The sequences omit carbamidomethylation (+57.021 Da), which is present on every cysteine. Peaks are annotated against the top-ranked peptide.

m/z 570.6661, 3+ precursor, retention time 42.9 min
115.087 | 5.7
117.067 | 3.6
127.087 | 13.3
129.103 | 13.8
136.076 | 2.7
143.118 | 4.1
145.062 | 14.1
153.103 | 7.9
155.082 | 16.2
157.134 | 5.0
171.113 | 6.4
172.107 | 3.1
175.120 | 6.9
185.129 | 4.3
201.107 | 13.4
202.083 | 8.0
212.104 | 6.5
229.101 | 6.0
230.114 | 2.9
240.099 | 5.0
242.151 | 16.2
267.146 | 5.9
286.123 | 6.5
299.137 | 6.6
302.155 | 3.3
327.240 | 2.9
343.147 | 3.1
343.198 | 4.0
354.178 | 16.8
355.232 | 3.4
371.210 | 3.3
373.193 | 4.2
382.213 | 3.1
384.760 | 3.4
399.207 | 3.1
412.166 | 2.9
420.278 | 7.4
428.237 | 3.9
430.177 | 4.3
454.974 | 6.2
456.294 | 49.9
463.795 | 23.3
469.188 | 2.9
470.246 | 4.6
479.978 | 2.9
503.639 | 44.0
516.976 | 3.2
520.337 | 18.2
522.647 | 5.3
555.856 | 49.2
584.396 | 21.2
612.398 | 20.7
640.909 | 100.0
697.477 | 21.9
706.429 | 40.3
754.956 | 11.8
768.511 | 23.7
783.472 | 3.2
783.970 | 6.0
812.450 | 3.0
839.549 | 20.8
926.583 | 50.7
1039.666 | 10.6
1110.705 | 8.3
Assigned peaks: 175.12: y1 | 456.29: y4 | 584.40: y5 | 697.48: y6 | 768.51: y7 | 384.76: y7²⁺ | 839.55: y8 | 420.28: y8²⁺ | 926.58: y9 | 463.80: y9²⁺ | 1039.67: y10 | 520.34: y10²⁺ | 1110.71: y11 | 555.86: y11²⁺ | 612.40: y12²⁺ | 640.91: y13²⁺ | 706.43: y14²⁺ | 754.96: y15²⁺ | 503.64: y15³⁺ | 783.47: y16²⁺ | 522.65: y16³⁺ | 145.06: b2 | 202.08: b3 | 299.14: b4 | 430.18: b5 | 412.17: b5-H2O | 469.19: b6-H2O | 117.07: a2 | 127.09: int. GP-CO | 143.12: int. GL-CO | 155.08: int. GP | 157.13: int. LA-CO | 171.11: int. GL | 185.13: int. LA | 201.11: int. PM-CO | 212.10: int. GGP | 229.10: int. PM | 230.11: int. SAA | 242.15: int. GLA | 286.12: int. GPM | 302.16: int. MGL | 343.15: int. GGPM | 343.20: int. AISA | 373.19: int. MGLA | 399.21: int. PMGL | 470.25: int. PMGLA | 783.97: y16²⁺ M+1
Suggested sequence: SGGPMGLAISAALKPALR (0.99)
Mods: none | Formula: C75H132N22O21S | Error: +6.2 ppm | Source protein: Apolipoprotein F (APOF, Q13790) | Position in protein: 233-250 | Order not fixed by the main ion series: S1-G2, P15-L17

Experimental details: Organism: Homo sapiens. The data were collected using HCD fragmentation.